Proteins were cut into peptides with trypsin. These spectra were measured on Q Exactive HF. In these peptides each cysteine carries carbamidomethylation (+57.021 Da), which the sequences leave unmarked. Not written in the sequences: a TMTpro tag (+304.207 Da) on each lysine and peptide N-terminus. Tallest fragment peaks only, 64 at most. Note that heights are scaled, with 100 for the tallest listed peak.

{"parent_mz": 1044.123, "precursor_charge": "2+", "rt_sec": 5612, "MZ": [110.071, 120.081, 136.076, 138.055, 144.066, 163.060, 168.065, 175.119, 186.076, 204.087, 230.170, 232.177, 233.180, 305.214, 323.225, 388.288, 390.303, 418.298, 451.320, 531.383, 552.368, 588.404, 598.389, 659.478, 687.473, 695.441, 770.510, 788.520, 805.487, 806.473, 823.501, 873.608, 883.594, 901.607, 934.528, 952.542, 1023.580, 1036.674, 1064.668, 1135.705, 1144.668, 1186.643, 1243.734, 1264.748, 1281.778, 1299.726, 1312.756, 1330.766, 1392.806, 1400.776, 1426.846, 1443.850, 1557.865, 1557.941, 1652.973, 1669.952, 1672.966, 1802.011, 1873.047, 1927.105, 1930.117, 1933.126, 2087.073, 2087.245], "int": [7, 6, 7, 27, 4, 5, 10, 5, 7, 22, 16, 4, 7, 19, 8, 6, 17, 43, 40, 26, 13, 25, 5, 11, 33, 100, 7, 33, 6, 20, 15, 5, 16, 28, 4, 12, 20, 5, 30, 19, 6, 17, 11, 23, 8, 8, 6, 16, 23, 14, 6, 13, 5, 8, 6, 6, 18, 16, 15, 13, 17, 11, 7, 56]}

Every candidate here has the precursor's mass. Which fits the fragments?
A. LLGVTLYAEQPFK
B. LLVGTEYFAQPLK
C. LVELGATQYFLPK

Select A (LLGVTLYAEQPFK).

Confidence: near certain
Annotated peaks: [(120.081, "imm(F)"), (136.076, "imm(Y)"), (305.214, "tag ion"), (390.303, "a1"), (418.298, "b1"), (451.320, "y1"), (531.383, "b2"), (588.404, "b3"), (598.389, "y2"), (659.478, "a4"), (687.473, "b4"), (695.441, "y3"), (770.510, "b5-H2O"), (788.520, "b5"), (805.487, "y4-H2O"), (806.473, "y4-NH3"), (823.501, "y4"), (873.608, "a6"), (883.594, "b6-H2O"), (901.607, "b6"), (934.528, "y5-H2O"), (952.542, "y5"), (1023.580, "y6"), (1036.674, "a7"), (1064.668, "b7"), (1135.705, "b8"), (1186.643, "y7"), (1264.748, "b9"), (1299.726, "y8"), (1392.806, "b10"), (1400.776, "y9"), (1669.952, "y12"), (2087.245, "precursor")]